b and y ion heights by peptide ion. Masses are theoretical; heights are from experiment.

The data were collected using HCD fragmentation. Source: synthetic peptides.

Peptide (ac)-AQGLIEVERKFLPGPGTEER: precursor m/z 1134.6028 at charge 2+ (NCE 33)
175.119,869 [y1]
242.114,170 [b2]
299.135,869 [b3]
304.162,879 [y2]
412.219,609 [b4]
525.303,280 [b5]
654.346,140 [b6]
688.326,220 [y6]
693.878,999 [y12++]
745.348,90 [y7]
753.414,60 [b7]
807.934,539 [y14++]
842.400,879 [y8]
928.997,70 [y16++]
955.484,240 [y9]
985.539,80 [y17++]
1014.050,90 [y18++]
1038.558,150 [b9]
1078.079,80 [y19++]
1102.553,210 [y10]
1166.653,140 [b10]
1230.648,260 [y11]
1426.805,320 [b12]
1965.044,120 [b18]

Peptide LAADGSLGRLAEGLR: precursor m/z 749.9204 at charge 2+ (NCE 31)
175.119,130 [y1]
185.128,70 [b2]
256.166,10 [b3]
345.224,140 [y3]
545.304,20 [y5]
564.828,999 [y11++]
622.341,40 [y12++]
658.388,30 [y6]
693.378,20 [y14++]
841.453,20 [b9]
1154.616,100 [b12]
1324.722,40 [b14]

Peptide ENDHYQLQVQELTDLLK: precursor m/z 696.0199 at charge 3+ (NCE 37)
147.113,320 [y1]
187.144,40 [y3++]
244.093,10 [b2]
260.197,320 [y2]
351.723,10 [y6++]
373.281,320 [y3]
394.154,110 [b6++]
450.696,80 [b7++]
488.308,260 [y4]
496.179,340 [b4]
514.725,70 [b8++]
564.259,60 [b9++]
589.356,490 [y5]
659.242,549 [b5]
702.440,420 [y6]
787.301,999 [b6]
831.482,450 [y7]
900.385,629 [b7]
959.541,240 [y8]
1028.443,330 [b8]
1058.609,210 [y9]
1127.512,50 [b9]
1186.668,10 [y10]

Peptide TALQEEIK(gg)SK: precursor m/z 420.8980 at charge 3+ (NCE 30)
147.113,260 [y1]
173.092,509 [b2]
234.145,450 [y2]
286.176,160 [b3]
295.187,50 [y4++]
414.235,160 [b4]
476.283,999 [y3]
543.277,110 [b5]
589.367,470 [y4]
672.320,60 [b6]
718.409,170 [y5]
847.452,270 [y6]
975.511,50 [y7]

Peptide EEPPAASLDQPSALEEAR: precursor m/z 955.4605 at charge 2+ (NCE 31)
175.119,40 [y1]
246.156,80 [y2]
259.092,70 [b2]
356.145,10 [b3]
375.199,40 [y3]
453.198,10 [b4]
504.241,20 [y4]
595.272,30 [b6]
617.325,40 [y5]
682.304,10 [b7]
688.362,20 [y6]
775.394,10 [y7]
777.892,100 [y15++]
826.418,999 [y16++]
872.447,290 [y8]
1000.506,190 [y9]
1115.533,130 [y10]
1228.617,60 [y11]
1315.649,170 [y12]
1386.686,70 [y13]
1406.680,10 [b14]
1457.723,30 [y14]
1554.776,90 [y15]
1651.829,10 [y16]

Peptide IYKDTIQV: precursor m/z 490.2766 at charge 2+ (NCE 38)
118.086,999 [y1]
246.145,415 [y2]
277.155,246 [b2]
405.250,123 [b3]
520.277,553 [b4]
621.324,968 [b5]
703.398,430 [y6]
734.408,261 [b6]
866.462,92 [y7]